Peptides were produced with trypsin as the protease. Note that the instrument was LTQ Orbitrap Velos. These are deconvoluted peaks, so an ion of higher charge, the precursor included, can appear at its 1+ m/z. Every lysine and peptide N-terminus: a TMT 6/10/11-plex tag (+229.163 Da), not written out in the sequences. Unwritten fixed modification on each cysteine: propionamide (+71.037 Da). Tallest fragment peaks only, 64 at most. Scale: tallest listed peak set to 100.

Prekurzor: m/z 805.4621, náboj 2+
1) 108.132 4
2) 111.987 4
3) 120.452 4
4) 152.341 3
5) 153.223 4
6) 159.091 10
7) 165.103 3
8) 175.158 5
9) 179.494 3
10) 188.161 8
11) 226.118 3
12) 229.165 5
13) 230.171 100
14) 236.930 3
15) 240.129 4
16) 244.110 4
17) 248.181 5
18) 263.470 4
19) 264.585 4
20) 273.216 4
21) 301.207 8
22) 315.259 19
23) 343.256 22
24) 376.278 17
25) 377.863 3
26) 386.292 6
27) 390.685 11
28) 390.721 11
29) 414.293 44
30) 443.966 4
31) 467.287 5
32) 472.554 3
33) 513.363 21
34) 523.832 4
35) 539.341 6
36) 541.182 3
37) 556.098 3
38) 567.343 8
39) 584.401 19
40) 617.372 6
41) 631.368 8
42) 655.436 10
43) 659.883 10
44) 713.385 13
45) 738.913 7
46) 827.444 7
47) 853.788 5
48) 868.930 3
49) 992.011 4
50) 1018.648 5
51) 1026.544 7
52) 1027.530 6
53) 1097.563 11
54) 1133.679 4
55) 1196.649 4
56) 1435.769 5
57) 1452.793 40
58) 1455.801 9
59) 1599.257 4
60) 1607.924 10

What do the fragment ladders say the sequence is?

A precursor at m/z 805.4621 with charge 2+ means a neutral mass of 1608.910 Da.

y series (read from the C-terminus; start 19.018, water plus a proton):
y1 376.278: +357.260 = K(+229.16)
y2 539.341: +163.063 = Y
y3 713.385: +174.044 = C(+71.04)
y4 827.444: +114.059 = N
y6 1026.544: +199.100 = a gap, perhaps A + Q
y7 1097.563: +71.019 = A
y8 1196.649: +99.086 = V
From: last y ion; to: whole peptide (MH+); difference: 413.27 = a gap, perhaps A + L/I, after taking off the terminal +229.16

Stepping through the b ions from the N-terminus, beginning from a proton (1.007):
b1 343.256: +342.249 = L/I with the terminal +229.16
b2 414.293: +71.037 = A
b3 513.363: +99.070 = V
b4 584.401: +71.038 = A
b5 655.436: +71.035 = A

Between the cleavages of b 655.436 and y 827.444, by the precursor mass: 128.04 = Q

IAVAAQNCYK matches; calculated mass 1608.906 Da. Note that the steps do not separate L from I.

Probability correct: 0.99
Ions assigned: 230.171 [cleaved tag]; 315.259 [a1]; 343.256 [b1]; 376.278 [y1]; 386.292 [a2]; 414.293 [b2]; 513.363 [b3]; 539.341 [y2]; 584.401 [b4]; 655.436 [b5]; 713.385 [y3]; 827.444 [y4]; 1026.544 [y6]; 1097.563 [y7]; 1196.649 [y8]